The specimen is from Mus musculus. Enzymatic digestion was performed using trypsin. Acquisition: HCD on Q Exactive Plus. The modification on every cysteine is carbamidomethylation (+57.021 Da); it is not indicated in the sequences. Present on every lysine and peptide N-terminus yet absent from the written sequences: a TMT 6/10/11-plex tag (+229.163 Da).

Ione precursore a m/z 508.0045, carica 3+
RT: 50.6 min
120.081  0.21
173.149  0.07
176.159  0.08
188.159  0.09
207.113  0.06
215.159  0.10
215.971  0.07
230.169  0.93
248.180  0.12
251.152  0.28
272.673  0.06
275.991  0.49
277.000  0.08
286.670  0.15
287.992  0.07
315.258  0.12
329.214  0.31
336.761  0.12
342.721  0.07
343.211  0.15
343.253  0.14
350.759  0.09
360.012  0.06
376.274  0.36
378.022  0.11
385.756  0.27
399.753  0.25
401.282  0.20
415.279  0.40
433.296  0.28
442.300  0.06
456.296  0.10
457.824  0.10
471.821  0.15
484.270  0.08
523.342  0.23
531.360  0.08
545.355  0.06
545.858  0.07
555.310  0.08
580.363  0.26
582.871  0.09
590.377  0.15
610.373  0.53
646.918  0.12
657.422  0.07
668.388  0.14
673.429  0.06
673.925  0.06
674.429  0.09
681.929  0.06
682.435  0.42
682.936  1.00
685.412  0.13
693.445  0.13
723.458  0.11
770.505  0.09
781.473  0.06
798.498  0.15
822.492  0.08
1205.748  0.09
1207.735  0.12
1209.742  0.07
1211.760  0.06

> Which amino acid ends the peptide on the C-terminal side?
K = lysine.

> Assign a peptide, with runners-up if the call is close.
#1 LKELFGK: highly likely

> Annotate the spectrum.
{"230.169": "tag ion", "415.279": "b3++", "376.274": "y1", "433.296": "y2", "580.363": "y3", "120.081": "F immonium", "590.377": "y6++", "471.821": "b4++", "343.253": "b1", "693.445": "y4", "315.258": "a1", "350.759": "b2++", "822.492": "y5", "545.858": "b5++ isotope", "545.355": "b5++"}

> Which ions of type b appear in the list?
b1, b2, b3, b4 and b5.